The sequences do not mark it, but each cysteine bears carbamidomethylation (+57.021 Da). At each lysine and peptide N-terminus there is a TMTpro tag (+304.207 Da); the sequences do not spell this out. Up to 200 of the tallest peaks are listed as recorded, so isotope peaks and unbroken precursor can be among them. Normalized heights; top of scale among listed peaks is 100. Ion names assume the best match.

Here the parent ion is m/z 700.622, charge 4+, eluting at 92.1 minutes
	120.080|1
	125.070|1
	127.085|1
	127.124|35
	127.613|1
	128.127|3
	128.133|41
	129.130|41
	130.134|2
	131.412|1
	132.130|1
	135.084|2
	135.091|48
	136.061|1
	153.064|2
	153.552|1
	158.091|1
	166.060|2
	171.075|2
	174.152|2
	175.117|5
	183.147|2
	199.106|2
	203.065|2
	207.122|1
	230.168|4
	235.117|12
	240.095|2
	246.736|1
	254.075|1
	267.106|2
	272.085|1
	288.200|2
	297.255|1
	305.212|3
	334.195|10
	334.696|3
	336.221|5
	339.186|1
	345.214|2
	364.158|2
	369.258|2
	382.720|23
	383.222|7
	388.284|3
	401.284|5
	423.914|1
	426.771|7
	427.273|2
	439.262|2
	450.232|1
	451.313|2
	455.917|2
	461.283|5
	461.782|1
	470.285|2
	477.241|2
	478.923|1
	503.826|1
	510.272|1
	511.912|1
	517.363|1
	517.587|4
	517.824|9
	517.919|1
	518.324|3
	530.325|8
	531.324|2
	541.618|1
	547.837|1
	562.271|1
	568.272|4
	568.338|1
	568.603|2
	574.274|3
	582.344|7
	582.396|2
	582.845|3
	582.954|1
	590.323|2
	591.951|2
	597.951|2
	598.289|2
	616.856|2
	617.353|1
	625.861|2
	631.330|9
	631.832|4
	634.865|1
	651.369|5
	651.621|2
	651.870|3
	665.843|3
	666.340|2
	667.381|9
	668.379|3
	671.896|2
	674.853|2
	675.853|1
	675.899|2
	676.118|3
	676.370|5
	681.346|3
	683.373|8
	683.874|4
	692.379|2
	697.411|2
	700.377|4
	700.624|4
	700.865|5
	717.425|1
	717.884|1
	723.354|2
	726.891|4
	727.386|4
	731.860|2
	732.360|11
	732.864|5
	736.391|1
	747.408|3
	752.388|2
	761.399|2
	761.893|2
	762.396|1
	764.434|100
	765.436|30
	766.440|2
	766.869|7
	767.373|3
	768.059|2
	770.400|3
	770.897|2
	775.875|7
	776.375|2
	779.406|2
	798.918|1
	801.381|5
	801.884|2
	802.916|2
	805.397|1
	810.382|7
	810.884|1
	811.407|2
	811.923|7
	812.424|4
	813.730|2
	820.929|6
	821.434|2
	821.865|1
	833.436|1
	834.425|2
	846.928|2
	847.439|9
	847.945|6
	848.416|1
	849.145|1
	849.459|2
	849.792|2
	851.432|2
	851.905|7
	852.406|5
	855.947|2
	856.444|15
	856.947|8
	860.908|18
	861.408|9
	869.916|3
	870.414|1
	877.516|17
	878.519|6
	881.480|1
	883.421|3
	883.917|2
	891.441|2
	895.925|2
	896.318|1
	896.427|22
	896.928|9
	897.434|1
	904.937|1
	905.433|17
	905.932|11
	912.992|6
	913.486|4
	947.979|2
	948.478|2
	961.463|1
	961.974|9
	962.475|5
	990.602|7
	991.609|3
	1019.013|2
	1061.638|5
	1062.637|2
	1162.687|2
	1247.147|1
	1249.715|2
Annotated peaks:
175.117: y1 +R
288.200: y2 +I
401.284: y3 +L
530.325: y4 +E
667.381: y5 +H
334.195: y5++
764.434: y6 +P
382.720: y6++
877.516: y7 +I
439.262: y7++
990.602: y8 +I
1061.638: y9 +A
1162.687: y10 +T
1249.715: y11 +S
834.425: y15++
369.258: b1++ +K
426.771: b2++ +D
510.272: b3++ +S[Phospho]
631.330: b5++ +LE
674.853: b6++ +S
732.360: b7++ +D
775.875: b8++ +S
869.916: b10++ +ST
905.433: b11++ +A
961.974: b12++ +I
158.091: y1-NH3
747.408: y6-NH3
761.399: y14-NH3++
461.283: b3-H3PO4++
517.824: b4-H3PO4++
582.344: b5-H3PO4++
625.861: b6-H3PO4++
665.843: b6-H2O++
683.373: b7-H3PO4++
723.354: b7-H2O++
726.891: b8-H3PO4++
766.869: b8-H2O++
770.400: b9-H3PO4++
810.382: b9-H2O++
820.929: b10-H3PO4++
860.908: b10-H2O++
856.444: b11-H3PO4++
896.427: b11-H2O++
912.992: b12-H3PO4++
676.118: parent-H3PO4++++
203.065: int SD
207.122: int PH-CO
235.117: int PH
267.106: int HE
364.158: int PHE
477.241: int IPHE
590.323: int PHELI
305.212: intact tag
127.124: tag reporter
128.127: tag reporter
128.133: tag reporter
129.130: tag reporter
130.134: tag reporter
334.696: y5++ isotope
383.222: y6++ isotope
427.273: b2++ isotope
461.782: b3-H3PO4++ isotope
518.324: b4-H3PO4++ isotope
531.324: y4 isotope
582.845: b5-H3PO4++ isotope
631.832: b5++ isotope
666.340: b6-H2O++ isotope
668.379: y5 isotope
676.370: parent-H3PO4++++ isotope
683.874: b7-H3PO4++ isotope
727.386: b8-H3PO4++ isotope
732.864: b7++ isotope
765.436: y6 isotope
766.440: y6 2nd isotope
767.373: b8-H2O++ isotope
770.897: b9-H3PO4++ isotope
776.375: b8++ isotope
810.884: b9-H2O++ isotope
821.434: b10-H3PO4++ isotope
856.947: b11-H3PO4++ isotope
861.408: b10-H2O++ isotope
870.414: b10++ isotope
878.519: y7 isotope
896.928: b11-H2O++ isotope
897.434: b11-H2O++ 2nd isotope
905.932: b11++ isotope
913.486: b12-H3PO4++ isotope
962.475: b12++ isotope
991.609: y8 isotope
1062.637: y9 isotope
Best candidate: KDS[Phospho]LESDSSTAIIPHELIR 99%
PTMs: phosphorylation on S3; Elemental formula: C106[13C]14H202N27[15N]4O42P; Calculated monoisotopic mass: 2798.4712 Da; Cleavages seen: 18 of 18; Neutral mass: 2798.459 Da; Order taken from the database: none

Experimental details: Organisms in this study: Homo sapiens and Bos taurus. The protease used was trypsin. Spectra were recorded on Orbitrap Ascend using HCD fragmentation.